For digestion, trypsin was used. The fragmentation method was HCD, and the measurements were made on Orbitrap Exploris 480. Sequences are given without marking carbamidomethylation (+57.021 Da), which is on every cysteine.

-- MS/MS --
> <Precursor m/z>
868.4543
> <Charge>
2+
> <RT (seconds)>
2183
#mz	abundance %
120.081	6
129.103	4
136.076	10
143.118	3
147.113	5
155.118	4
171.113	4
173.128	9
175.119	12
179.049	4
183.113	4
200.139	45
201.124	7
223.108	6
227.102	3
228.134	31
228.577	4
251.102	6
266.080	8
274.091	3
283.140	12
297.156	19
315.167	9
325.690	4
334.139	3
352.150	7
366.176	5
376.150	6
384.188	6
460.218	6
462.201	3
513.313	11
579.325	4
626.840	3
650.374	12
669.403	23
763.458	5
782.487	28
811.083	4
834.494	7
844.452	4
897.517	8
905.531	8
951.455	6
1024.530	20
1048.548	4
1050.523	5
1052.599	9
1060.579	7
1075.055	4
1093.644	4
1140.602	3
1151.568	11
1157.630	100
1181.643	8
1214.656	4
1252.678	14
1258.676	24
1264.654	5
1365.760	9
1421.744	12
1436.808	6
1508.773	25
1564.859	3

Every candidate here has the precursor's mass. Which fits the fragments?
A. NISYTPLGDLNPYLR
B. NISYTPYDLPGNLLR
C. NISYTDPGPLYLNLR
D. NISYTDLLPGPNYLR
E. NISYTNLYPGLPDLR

The peptide is NISYTPYDLPGNLLR (B). How many b and y ions match? 9 for A, 12 for B, 8 for C, 8 for D and 8 for E.

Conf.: 99%
Fragment assignments:
mz,ion
175.119,y1
669.403,y6
782.487,y7
897.517,y8
1060.579,y9
1157.630,y10
579.325,y10 2+
1258.676,y11
1421.744,y12
1508.773,y13
228.134,b2
315.167,b3
1140.602,y10-NH3
297.156,b3-H2O
460.218,b4-H2O
200.139,a2
173.128,internal IS-CO
183.113,internal IS-H2O
201.124,internal IS
223.108,internal SY-CO
251.102,internal SY
334.139,internal SYT-H2O
352.150,internal SYT
376.150,internal PYD
136.076,imm Y
Likely also present: SSPGQTPEEGAQALAEFAALHGPALR (3+), giving y5 513.313, y6 650.374, y7 763.458, y8 834.494, y9 905.531, y10 1052.599, y11 1181.643, y12 1252.678, y13 1365.760, y14 1436.808, y15 1564.859